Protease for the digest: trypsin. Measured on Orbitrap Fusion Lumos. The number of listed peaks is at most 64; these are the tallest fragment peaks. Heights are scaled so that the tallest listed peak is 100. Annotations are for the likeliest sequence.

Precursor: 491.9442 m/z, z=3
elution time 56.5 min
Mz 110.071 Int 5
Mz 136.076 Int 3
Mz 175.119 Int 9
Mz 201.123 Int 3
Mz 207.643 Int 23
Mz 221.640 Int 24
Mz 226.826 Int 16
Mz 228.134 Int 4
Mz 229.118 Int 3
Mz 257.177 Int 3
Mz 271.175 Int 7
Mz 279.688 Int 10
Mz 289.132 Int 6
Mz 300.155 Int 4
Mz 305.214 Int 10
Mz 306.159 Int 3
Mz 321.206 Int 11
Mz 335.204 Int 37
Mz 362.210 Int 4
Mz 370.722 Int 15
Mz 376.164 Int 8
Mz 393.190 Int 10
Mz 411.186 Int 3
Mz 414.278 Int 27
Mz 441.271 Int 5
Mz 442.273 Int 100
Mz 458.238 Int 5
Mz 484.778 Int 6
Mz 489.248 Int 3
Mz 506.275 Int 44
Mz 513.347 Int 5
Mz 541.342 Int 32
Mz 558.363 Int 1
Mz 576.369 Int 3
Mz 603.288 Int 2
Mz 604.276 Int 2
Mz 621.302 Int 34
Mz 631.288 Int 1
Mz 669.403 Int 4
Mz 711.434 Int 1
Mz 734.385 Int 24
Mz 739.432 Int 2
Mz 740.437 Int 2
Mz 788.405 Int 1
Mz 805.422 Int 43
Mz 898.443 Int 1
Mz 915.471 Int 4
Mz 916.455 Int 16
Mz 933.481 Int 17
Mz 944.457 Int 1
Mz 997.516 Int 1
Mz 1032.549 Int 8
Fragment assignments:
175.12 y1+
306.16 y2+
393.19 y3+
506.28 y4+
621.30 y5+
734.39 y6+
805.42 y7+
933.48 y8+
1032.55 y9+
442.27 b1+
221.64 b1++
541.34 b2+
271.18 b2++
669.40 b3+
335.20 b3++
740.44 b4+
370.72 b4++
484.78 b6++
289.13 y2-NH3+
376.16 y3-NH3+
489.25 y4-NH3+
603.29 y5-H2O+
604.28 y5-NH3+
915.47 y8-H2O+
916.46 y8-NH3+
458.24 y8-H2O++
362.21 b4-NH3++
414.28 a1+
513.35 a2+
201.12 internal LS
228.13 internal VQ
229.12 internal LD
300.16 internal ALD
110.07 H immonium
305.21 cleaved tag
Candidate: [TMTpro]-HVQALDLSMR
Confidence: confident, 99%
Other possibilities: none found
PTMs: a TMTpro tag on the N-terminus | Elemental formula: C57[13C]7H109N17[15N]2O18S | Theoretical neutral mass: 1472.8094 Da | Mass error: +0.9 ppm | Explained intensity: 86% | Bond coverage: 9 of 9 | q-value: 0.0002 | Observed mass: 1472.811 Da | Stretches of unproven order: none